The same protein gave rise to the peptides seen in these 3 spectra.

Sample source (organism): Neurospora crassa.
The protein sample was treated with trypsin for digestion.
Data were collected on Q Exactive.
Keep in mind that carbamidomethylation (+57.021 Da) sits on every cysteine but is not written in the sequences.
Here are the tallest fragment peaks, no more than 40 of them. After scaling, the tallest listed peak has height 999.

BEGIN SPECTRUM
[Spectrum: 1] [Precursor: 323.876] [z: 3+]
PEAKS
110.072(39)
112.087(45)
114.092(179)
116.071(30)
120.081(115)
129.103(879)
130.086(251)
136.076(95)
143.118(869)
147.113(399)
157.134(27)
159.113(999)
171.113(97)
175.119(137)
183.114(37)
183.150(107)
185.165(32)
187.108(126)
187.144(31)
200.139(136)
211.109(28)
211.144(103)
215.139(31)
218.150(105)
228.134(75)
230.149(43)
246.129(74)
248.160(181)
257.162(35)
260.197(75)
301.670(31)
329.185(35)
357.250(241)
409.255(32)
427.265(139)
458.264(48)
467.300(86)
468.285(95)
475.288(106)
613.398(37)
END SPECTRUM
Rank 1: SVGLKQPLK
Estimated probability: 98%
Ions assigned: 147.113 y1, 260.197 y2, 357.250 y3, 613.398 y5, 187.108 b2, 129.103 y1-H2O, 130.086 y1-NH3, 467.300 b5-H2O, 468.285 b5-NH3, 159.113 a2, 427.265 GLKQ internal

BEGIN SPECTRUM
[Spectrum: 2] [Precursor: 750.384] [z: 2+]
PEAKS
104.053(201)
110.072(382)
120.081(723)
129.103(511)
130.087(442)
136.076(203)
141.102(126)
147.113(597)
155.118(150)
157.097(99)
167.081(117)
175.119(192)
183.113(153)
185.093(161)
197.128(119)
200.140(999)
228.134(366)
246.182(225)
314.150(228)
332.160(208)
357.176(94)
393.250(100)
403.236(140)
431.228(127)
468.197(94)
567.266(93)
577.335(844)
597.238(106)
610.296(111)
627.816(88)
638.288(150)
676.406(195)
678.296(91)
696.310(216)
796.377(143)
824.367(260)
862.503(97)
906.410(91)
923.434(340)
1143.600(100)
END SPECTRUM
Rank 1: NIEGSHWVPSFVK
Estimated probability: 99%
Ions assigned: 147.113 y1, 246.182 y2, 393.250 y3, 577.335 y5, 676.406 y6, 1143.600 y10, 228.134 b2, 357.176 b3, 638.288 b6, 824.367 b7, 923.434 b8, 129.103 y1-H2O, 130.087 y1-NH3, 627.816 y11-H2O++, 906.410 b8-NH3, 200.140 a2, 610.296 a6, 796.377 a7, 157.097 PS-CO internal, 167.081 PS-H2O internal, 185.093 PS internal, 197.128 VP internal, 314.150 PSF-H2O internal, 332.160 PSF internal, 431.228 VPSF internal, 468.197 GSHW internal, 110.072 H immonium, 120.081 F immonium

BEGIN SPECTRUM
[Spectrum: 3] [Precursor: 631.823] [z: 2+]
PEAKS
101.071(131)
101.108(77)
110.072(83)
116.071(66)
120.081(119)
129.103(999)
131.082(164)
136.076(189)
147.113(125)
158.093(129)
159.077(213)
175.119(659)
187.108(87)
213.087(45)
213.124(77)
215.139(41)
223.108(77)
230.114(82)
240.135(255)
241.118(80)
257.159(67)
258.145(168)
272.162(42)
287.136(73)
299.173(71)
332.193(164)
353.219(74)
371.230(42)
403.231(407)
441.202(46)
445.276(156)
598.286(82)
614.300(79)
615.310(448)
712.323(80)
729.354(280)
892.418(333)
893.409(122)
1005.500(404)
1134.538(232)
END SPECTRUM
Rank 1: KELYNPDVER
Estimated probability: 99%
Ions assigned: 175.119 y1, 403.231 y3, 615.310 y5, 729.354 y6, 892.418 y7, 1005.500 y8, 1134.538 y9, 258.145 b2, 371.230 b3, 158.093 y1-NH3, 287.136 y2-NH3, 598.286 y5-NH3, 712.323 y6-NH3, 240.135 b2-H2O, 241.118 b2-NH3, 353.219 b3-H2O, 101.108 a1, 213.087 PD internal, 136.076 Y immonium

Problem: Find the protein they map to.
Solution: Isoleucine--tRNA ligase, cytoplasmic (NCU03575, Q1K4T0).

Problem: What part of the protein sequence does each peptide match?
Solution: NIEGSHWVPSFVK (425-437), KELYNPDVER (808-817), SVGLKQPLK (837-845).

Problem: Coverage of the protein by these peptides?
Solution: Of the 1079 residues in the protein, the peptides cover 32, or 3%.